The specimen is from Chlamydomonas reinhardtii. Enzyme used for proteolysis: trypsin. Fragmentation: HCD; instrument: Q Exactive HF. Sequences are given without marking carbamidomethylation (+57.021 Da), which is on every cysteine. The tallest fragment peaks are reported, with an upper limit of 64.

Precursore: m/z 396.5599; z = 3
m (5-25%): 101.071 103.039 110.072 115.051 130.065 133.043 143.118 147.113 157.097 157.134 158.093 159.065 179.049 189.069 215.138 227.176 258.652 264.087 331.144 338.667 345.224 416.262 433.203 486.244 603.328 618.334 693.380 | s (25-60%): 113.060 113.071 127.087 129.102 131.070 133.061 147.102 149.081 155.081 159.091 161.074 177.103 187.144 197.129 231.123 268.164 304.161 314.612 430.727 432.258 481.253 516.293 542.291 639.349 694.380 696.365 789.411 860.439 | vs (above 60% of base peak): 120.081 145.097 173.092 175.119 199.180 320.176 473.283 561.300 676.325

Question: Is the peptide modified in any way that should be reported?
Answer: No, there is none to report.

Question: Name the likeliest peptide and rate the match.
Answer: ILTALDKEER [99%]

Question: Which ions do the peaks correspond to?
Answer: {"158.093": "y1-NH3", "175.119": "y1", "199.180": "a2", "227.176": "b2", "304.161": "y2", "338.667": "y5++", "430.727": "y7++", "433.203": "y3", "481.253": "y8++", "561.300": "y4", "676.325": "y5", "789.411": "y6"}

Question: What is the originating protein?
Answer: Dynein-1-beta heavy chain, flagellar inner arm I1 complex (DHC10, Q9MBF8), residues 724 to 733.

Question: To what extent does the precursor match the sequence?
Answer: The expected m/z is 396.5592, making the error +1.8 ppm.

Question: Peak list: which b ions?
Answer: b2.

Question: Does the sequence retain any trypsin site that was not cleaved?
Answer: The number of missed sites is 1: after K7.